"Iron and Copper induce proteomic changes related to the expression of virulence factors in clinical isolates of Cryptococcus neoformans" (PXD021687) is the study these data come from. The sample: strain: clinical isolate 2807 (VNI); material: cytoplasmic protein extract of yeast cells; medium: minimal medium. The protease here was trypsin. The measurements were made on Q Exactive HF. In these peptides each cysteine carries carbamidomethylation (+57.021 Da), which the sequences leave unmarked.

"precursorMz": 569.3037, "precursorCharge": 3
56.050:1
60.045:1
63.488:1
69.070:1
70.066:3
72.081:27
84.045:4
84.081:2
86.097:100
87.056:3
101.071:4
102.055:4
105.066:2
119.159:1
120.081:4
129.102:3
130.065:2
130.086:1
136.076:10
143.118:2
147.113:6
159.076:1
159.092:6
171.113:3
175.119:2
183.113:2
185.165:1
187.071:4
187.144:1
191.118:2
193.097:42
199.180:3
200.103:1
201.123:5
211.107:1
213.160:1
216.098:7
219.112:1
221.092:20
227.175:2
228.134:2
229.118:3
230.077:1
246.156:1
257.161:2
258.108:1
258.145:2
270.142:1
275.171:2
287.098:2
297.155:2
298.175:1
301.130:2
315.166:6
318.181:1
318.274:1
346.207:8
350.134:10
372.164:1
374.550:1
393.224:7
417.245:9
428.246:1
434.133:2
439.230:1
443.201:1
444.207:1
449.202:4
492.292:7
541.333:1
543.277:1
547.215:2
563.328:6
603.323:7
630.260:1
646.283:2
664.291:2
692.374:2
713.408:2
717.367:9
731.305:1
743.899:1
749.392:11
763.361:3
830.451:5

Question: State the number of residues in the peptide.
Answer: Peptide length = 15 residues.

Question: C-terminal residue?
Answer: It is lysine (K).

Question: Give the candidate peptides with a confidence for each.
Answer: {"GYEVSQVLLNWAAQK": "firm"}

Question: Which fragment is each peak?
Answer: 86.097 = imm. L/I; 193.097 = a2; 72.081 = imm. V; 221.092 = b2; 350.134 = b3; 136.076 = imm. Y; 717.367 = y6; 417.245 = y4; 346.207 = y3; 216.098 = int. SQ; 603.323 = y5; 159.092 = imm. W; 147.113 = y1; 315.166 = int. VSQ; 830.451 = y7; 201.123 = int. EV-CO; 102.055 = imm. E; 101.071 = imm. Q; 449.202 = b4; 84.045 = imm. E-H2O; 199.180 = int. LL-CO; 129.102 = y1-H2O; 763.361 = b7; 229.118 = int. EV; 87.056 = imm. N; 228.134 = int. QV; 258.145 = y2-NH3; 275.171 = y2; 664.291 = b6; 297.155 = int. VSQ-H2O; 227.175 = int. LL; 646.283 = b6-H2O; 301.130 = int. NW; 257.161 = y2-H2O; 84.081 = imm. K-NH3; 200.103 = int. AQ; 185.165 = int. VL-CO; 444.207 = int. EVSQ; 130.086 = y1-NH3; 443.201 = int. NWAA; 213.160 = int. VL; 211.107 = int. EV-H2O; 60.045 = imm. S; 372.164 = int. NWA

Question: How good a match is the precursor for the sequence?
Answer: Expected m/z 569.3018; deviation +3.4 ppm.

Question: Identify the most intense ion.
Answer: The m/z 86.097 peak is imm. L/I, meaning the immonium ion of leucine or isoleucine.